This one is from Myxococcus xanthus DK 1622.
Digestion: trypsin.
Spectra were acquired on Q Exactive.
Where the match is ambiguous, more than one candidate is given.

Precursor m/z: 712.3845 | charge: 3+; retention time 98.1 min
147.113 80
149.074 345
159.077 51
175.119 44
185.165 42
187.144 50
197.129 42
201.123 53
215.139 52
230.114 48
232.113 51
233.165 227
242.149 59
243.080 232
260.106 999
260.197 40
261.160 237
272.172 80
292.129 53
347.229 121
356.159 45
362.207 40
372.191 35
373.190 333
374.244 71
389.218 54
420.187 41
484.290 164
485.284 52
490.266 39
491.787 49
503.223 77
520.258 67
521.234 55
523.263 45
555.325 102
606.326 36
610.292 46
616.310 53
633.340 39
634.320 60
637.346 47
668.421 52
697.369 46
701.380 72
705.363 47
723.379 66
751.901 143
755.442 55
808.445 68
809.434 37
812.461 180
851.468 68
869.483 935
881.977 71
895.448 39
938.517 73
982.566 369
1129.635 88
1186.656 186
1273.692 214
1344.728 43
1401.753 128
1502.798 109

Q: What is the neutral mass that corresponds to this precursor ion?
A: Take the m/z, subtract 1.00728, multiply what remains by 3, and you get 2134.132 Da.

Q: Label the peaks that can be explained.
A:
147.113 y1
159.077 internal TG
187.144 internal LT-CO
197.129 internal LT-H2O
201.123 internal SL
215.139 internal LT
230.114 internal TGA
232.113 a2
233.165 internal LF-CO
242.149 internal QL
243.080 b2-NH3
260.106 b2
260.197 y2
261.160 internal LF
292.129 internal SGF
347.229 y3
362.207 internal FLT
373.190 b3
374.244 internal LFL
389.218 internal QLF
484.290 y4
491.787 y10^2
520.258 b4
555.325 y5
616.310 b5-NH3
633.340 b5
637.346 y13^2
701.380 y15^2
751.901 y16^2
755.442 y7
808.445 y17^2
812.461 y8
851.468 y9-H2O
869.483 y9
881.977 y18^2
938.517 y19^2
982.566 y10
1129.635 y11
1186.656 y12
1273.692 y13
1344.728 y14
1401.753 y15
1502.798 y16

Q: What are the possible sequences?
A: MQLFLTGASGFIGGSLAHSLK (confidence 99%)